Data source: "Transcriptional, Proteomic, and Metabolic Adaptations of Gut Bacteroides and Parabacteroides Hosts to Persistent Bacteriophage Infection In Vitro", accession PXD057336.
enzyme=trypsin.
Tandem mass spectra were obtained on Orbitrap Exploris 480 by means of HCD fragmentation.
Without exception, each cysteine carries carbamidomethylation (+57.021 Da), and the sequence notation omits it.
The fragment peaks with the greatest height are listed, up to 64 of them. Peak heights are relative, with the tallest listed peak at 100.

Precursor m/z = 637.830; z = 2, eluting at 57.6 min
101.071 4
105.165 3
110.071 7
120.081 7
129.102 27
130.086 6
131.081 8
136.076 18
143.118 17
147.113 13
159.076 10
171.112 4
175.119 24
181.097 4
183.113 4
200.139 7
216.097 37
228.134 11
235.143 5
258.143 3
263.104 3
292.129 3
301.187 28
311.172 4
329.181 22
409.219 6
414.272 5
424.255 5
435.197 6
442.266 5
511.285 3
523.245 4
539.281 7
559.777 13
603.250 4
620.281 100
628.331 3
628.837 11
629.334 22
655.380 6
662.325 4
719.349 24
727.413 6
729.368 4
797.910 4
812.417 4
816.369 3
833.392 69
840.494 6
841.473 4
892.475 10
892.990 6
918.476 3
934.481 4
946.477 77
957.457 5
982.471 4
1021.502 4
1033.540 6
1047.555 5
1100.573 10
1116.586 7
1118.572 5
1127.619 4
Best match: SAGILNVPCSTR
Estimated confidence: very strong
Mods: only the fixed ones; Theoretical neutral mass: 1273.6449 Da; Backbone bonds with an ion: 7 of 11; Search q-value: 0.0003; Neutral mass: 1273.645 Da
Ion assignments: 131.081: a2, 143.118: int GI-CO, 159.076: b2, 171.112: int GI, 175.119: y1, 200.139: int LN-CO, 216.097: b3, 228.134: int LN, 301.187: a4, 311.172: b4-H2O, 329.181: b4, 414.272: a5, 424.255: b5-H2O, 442.266: b5, 539.281: b6-NH3, 603.250: y5-NH3, 620.281: y5, 655.380: b7, 719.349: y6, 816.369: y7-NH3, 833.392: y7, 946.477: y8, 982.471: b10-NH3, 1116.586: y10
Likely also present: RYDINPIIDR, charge 2, m/z 637.85; its peaks: 435.197: b3, 662.325: b5, 727.413: y6, 840.494: y7, 1100.573: b9